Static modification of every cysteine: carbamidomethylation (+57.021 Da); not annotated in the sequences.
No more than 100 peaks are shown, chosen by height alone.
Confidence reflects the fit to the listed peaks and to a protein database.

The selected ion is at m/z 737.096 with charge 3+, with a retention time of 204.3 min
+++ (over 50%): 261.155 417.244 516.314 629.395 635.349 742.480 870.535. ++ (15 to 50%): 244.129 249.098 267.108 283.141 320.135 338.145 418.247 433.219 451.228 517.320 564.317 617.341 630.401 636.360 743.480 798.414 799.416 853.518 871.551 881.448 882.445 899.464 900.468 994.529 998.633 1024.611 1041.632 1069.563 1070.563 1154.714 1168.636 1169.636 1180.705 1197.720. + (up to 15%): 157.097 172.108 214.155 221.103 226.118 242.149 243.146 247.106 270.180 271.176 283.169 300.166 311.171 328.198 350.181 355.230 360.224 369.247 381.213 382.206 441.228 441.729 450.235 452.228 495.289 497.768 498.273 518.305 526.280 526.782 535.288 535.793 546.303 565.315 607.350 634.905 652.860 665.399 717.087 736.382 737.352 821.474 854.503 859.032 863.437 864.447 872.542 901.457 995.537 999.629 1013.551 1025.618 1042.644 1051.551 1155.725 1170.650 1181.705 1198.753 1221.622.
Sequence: EHALLAYTLGVK[+43.0058]QLIVGVNK
Confidence: 0.99
PTMs: carbamylation on K12
Elemental formula: C101H169N27O28
Theoretical neutral mass: 2208.2630 Da
Intensity explained: 83%
Backbone bonds with an ion: 17 of 19
Precursor neutral mass: 2208.266 Da
Peak identities: int GV at 157.097, int QL-CO at 214.155, b4++ at 226.118, int QL at 242.149, y2-H2O at 243.146, y2-NH3 at 244.129, b2-H2O at 249.098, y2 at 261.155, b2 at 267.108, int LGV at 270.180, int VK[+43.0058] at 271.176, int K[+43.0058]Q at 300.166, b3-H2O at 320.135, int GVK[+43.0058] at 328.198, b3 at 338.145, y3 at 360.224, int ALLA at 369.247, y4 at 417.244, y4 isotope at 418.247, b4-H2O at 433.219, b8-H2O++ at 441.228, b8-H2O++ isotope at 441.729, b8++ at 450.235, b4 at 451.228, b4 isotope at 452.228, b9-H2O++ at 497.768, b9-H2O++ isotope at 498.273, y5 at 516.314, y5 isotope at 517.320, b10-H2O++ at 526.280, b10-H2O++ isotope at 526.782, b10++ at 535.288, b10++ isotope at 535.793, b5-H2O at 546.303, b5 at 564.317, a6 at 607.350, b6-H2O at 617.341, y6 at 629.395, y6 isotope at 630.401, b6 at 635.349, y7 at 742.480, y7 isotope at 743.480, b7 at 798.414, b7 isotope at 799.416, y8-NH3 at 853.518, y8 at 870.535, b8-H2O at 881.448, b8-H2O isotope at 882.445, b8 at 899.464, b8 isotope at 900.468, b9-H2O at 994.529, b9-H2O isotope at 995.537, y9-NH3 at 1024.611, y9-NH3 isotope at 1025.618, y9 at 1041.632, y9 isotope at 1042.644, b10-H2O at 1051.551, b10 at 1069.563, b10 isotope at 1070.563, b11 at 1168.636, b11 isotope at 1169.636, y11-NH3 at 1180.705, y11-NH3 isotope at 1181.705, y11 at 1197.720

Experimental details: The biological source of the sample is Homo sapiens. Experimental condition: strain: LoVo. Peptides were produced with trypsin as the protease. Fragmentation was done with HCD.